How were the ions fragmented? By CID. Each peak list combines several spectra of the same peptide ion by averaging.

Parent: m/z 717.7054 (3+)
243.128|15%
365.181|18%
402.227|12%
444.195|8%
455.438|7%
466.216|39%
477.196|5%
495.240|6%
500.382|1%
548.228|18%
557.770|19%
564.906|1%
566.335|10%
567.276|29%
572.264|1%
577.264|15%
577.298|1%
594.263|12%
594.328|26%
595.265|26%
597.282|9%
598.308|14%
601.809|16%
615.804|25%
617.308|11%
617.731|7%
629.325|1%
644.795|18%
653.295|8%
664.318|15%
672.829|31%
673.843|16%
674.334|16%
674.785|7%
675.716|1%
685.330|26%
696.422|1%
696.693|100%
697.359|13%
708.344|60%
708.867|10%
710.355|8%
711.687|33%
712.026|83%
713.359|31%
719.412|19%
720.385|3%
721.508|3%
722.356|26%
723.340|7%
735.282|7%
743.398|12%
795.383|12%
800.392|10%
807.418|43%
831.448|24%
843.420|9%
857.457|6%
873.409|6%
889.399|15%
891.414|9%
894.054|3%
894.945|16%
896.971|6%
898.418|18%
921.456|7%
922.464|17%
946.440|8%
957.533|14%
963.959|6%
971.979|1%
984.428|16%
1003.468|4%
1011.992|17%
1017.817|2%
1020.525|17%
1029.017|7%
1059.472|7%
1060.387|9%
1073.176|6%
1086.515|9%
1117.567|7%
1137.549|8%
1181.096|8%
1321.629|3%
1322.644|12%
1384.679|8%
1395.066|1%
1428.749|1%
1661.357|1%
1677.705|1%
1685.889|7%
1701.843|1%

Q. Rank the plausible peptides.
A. KTNLHHVWDVNVIETAM[+15.9949]K
Confidence: very strong

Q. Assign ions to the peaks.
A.
243.128 internal-IE
365.181 y3
402.227 y4-64
466.216 y4
557.770 b9-17(2+)
566.335 a5
577.264 y5-18
577.298 b5-17
594.328 b5
595.265 y5
615.804 b10(2+)
664.318 b11-17(2+)
672.829 b11(2+)
708.344 y6
711.687 p-18(3+)
712.026 p-17(3+)
713.359 b6-18
722.356 b12(2+)
807.418 y7
843.420 b14(2+)
857.457 y8-64
921.456 y8
1003.468 y17-17(2+)
1011.992 y17(2+)
1020.525 y9
1117.567 y10-18
1321.629 y11
1685.889 b14